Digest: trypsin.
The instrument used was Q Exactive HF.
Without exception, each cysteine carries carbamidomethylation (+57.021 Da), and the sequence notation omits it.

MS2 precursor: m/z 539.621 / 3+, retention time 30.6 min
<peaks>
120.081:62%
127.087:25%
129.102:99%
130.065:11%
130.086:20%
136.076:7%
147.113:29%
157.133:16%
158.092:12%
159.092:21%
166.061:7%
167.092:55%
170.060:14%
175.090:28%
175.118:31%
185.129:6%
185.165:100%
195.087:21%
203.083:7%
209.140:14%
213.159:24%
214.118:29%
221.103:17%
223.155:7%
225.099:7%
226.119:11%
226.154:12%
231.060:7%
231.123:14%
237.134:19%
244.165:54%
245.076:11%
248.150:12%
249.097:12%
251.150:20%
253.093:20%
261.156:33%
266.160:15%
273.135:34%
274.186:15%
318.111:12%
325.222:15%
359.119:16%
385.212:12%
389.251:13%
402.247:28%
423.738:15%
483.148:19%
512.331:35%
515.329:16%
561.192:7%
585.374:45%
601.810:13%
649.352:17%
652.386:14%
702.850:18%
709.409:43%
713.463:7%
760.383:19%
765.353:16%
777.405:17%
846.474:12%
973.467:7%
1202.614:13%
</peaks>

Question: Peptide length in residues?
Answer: It has 14 residues.

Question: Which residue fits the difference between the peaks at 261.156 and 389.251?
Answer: That is a gap of 128.095, so it matches lysine (K) (residue mass 128.095).

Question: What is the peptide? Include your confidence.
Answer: VLAMDENMKPVKNK
Confidence: 99%

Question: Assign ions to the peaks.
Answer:
- 185.165: a2
- 129.102: y1-18
- 585.374: y5
- 261.156: y2
- 147.113: y1
- 213.159: b2
- 130.086: y1-17
- 702.850: y12(2+)
- 359.119: internal-DEN
- 325.222: internal-KPV
- 389.251: y3
- 601.810: y10(2+)
- 1202.614: y10
- 318.111: internal-AMD
- 713.463: y6

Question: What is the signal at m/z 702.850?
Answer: The ion at m/z 702.850 is y12(2+), corresponding to the last 12 residues (AMDENMKPVKNK), charge 2+.

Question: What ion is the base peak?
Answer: For m/z 185.165, the assignment is a2: the first 2 residues (VL), charge 1+, minus CO.